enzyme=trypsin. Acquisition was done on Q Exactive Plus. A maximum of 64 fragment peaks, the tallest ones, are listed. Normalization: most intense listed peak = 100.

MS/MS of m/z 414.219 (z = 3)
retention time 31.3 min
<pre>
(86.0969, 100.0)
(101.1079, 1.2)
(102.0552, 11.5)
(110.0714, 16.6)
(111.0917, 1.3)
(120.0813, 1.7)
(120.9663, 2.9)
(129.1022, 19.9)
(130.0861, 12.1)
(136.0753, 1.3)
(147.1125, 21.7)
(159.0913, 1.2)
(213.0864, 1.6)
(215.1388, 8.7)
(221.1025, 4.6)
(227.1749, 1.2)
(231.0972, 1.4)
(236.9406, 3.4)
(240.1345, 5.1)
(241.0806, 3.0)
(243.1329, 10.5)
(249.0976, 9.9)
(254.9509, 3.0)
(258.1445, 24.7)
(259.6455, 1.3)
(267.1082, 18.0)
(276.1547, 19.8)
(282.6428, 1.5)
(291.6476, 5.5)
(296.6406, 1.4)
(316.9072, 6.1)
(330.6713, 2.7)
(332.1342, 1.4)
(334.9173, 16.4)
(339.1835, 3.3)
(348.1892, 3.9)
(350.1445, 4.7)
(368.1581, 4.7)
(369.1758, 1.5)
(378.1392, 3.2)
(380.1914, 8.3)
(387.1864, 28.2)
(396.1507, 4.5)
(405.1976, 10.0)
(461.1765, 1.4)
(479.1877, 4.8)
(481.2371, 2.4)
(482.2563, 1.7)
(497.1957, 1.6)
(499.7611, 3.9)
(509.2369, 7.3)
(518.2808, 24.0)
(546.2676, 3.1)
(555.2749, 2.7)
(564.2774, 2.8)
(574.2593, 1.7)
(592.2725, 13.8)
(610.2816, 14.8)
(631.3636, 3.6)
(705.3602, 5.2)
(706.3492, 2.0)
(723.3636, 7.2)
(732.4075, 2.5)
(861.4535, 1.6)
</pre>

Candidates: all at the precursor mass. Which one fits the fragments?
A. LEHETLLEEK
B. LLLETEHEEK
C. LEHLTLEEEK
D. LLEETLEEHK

A, namely LEHETLLEEK. How many b and y ions match? 15 for A, 5 for B, 8 for C and 3 for D.

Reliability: secure
Fragment ions: y1 147.1125; y2 276.1547; y3 405.1976; y4 518.2808; y4^2 259.6455; y5 631.3636; y6 732.4075; y7 861.4535; y8^2 499.7611; y9^2 564.2774; b2 243.1329; b3 380.1914; b4 509.2369; b5 610.2816; b6 723.3636; y1-18 129.1022; y1-17 130.0861; y2-18 258.1445; y3-18 387.1864; y9-18^2 555.2749; b5-18 592.2725; b5-18^2 296.6406; b6-18 705.3602; a2 215.1388; a4 481.2371; int(ET-18) 213.0864; int(LL) 227.1749; int(ET) 231.0972; int(EH-18) 249.0976; int(EH) 267.1082; int(HET-18) 350.1445; int(HET) 368.1581; int(EHE-18) 378.1392; int(EHE) 396.1507; int(EHET) 497.1957; imm L/I 86.0969; imm K 101.1079; imm E 102.0552; imm H 110.0714